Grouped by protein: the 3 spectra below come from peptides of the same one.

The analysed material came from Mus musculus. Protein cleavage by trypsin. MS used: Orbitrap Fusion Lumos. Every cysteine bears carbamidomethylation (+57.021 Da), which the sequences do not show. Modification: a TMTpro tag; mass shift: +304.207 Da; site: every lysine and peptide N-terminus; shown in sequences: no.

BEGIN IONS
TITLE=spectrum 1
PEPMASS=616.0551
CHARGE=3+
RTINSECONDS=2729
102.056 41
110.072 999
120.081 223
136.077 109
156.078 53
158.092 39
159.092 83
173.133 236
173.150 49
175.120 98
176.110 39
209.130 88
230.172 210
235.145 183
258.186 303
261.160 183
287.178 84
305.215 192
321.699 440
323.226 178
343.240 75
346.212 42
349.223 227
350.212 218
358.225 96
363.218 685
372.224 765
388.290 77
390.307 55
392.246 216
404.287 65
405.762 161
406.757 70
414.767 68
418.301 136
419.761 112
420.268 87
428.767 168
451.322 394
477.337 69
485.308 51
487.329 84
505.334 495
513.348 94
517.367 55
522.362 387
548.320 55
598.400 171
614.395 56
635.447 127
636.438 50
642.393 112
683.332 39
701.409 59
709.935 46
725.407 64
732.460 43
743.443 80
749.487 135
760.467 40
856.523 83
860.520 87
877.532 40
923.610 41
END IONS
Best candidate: SIHTLLQNLAK (99%)
Fragment annotation: 110.072 H immonium; 305.215 cleaved tag; 321.699 b3 2+; 363.218 b4-H2O 2+; 372.224 b4 2+; 392.246 b1; 419.761 b5-H2O 2+; 428.767 b5 2+; 451.322 y1; 477.337 a2; 485.308 b6 2+; 505.334 b2; 522.362 y2; 614.395 a3; 635.447 y3; 642.393 b3; 732.460 y4-NH3; 743.443 b4; 749.487 y4; 856.523 b5; 860.520 y5-NH3

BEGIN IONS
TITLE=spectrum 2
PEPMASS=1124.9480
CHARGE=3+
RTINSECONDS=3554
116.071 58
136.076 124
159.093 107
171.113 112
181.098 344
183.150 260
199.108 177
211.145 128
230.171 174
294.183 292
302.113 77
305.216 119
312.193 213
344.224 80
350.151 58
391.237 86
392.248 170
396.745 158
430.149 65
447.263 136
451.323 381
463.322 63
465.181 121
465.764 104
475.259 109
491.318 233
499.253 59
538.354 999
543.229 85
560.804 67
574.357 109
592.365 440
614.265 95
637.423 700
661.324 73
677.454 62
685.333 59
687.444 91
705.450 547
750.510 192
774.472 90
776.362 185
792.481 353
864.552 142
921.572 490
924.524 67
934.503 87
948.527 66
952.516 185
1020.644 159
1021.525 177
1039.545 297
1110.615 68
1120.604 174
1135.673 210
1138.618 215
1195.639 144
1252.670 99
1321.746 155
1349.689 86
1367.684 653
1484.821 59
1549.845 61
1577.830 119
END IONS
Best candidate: SVTLSCSVGGDPLPTLYWDVGNLVSK (99%)
Fragment annotation: 136.076 Y immonium; 159.093 W immonium; 171.113 PT-CO internal; 181.098 PT-H2O internal; 183.150 PL-CO internal; 199.108 PT internal; 211.145 PL internal; 294.183 LPT-H2O internal; 302.113 WD internal; 305.216 cleaved tag; 312.193 LPT internal; 350.151 YW internal; 392.248 b1; 451.323 y1; 463.322 a2; 465.181 YWD internal; 475.259 PTLY internal; 491.318 b2; 538.354 y2; 574.357 b3-H2O; 592.365 b3; 637.423 y3; 677.454 a4; 687.444 b4-H2O; 705.450 b4; 750.510 y4; 774.472 b5-H2O; 776.362 PTLYWD internal; 792.481 b5; 864.552 y5; 921.572 y6; 924.524 a6; 934.503 b6-H2O; 952.516 b6; 1020.644 y7; 1021.525 b7-H2O; 1039.545 b7; 1110.615 a8; 1120.604 b8-H2O; 1135.673 y8; 1138.618 b8; 1195.639 b9; 1252.670 b10; 1321.746 y9; 1349.689 b11-H2O; 1367.684 b11; 1484.821 y10; 1577.830 b13

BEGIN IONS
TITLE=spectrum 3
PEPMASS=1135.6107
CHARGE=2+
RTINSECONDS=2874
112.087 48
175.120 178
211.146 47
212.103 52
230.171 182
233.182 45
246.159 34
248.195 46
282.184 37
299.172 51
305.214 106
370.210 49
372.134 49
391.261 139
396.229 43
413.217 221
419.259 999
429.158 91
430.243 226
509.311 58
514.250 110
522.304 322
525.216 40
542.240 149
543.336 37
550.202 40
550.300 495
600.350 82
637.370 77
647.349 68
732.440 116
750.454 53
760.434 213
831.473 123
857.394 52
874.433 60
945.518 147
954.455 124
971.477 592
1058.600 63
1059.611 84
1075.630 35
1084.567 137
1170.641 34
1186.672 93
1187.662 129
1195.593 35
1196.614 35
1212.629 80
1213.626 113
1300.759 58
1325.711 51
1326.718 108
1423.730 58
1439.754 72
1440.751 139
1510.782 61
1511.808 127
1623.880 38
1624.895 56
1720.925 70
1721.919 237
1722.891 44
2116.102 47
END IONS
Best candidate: NMPLANLQIPNCGLPSAR (99%)
Fragment annotation: 112.087 R-NH3 immonium; 175.120 y1; 211.146 PL internal; 212.103 PN internal; 246.159 y2; 282.184 PLA internal; 299.172 LAN internal; 305.214 cleaved tag; 372.134 PNC internal; 391.261 a1; 396.229 PLAN internal; 413.217 y4-NH3; 419.259 b1; 429.158 PNCG internal; 430.243 y4; 509.311 PLANL internal; 522.304 a2; 542.240 PNCGL internal; 543.336 y5; 550.300 b2; 600.350 y6; 637.370 PLANLQ internal; 647.349 b3; 732.440 a4; 760.434 b4; 831.473 b5; 857.394 y8-NH3; 874.433 y8; 945.518 b6; 954.455 y9-NH3; 971.477 y9; 1058.600 b7; 1084.567 y10; 1186.672 b8; 1195.593 y11-NH3; 1212.629 y11; 1213.626 y11 13C; 1325.711 y12; 1439.754 y13; 1510.782 y14; 1623.880 y15; 1624.895 y15 13C; 1720.925 y16

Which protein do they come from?
BDNF/NT-3 growth factors receptor (Ntrk2, P15209).

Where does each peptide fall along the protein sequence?
NMPLANLQIPNCGLPSAR (183-200), SVTLSCSVGGDPLPTLYWDVGNLVSK (213-238), SIHTLLQNLAK (801-811).

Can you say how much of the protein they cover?
Covered residues: 55/821 (7%).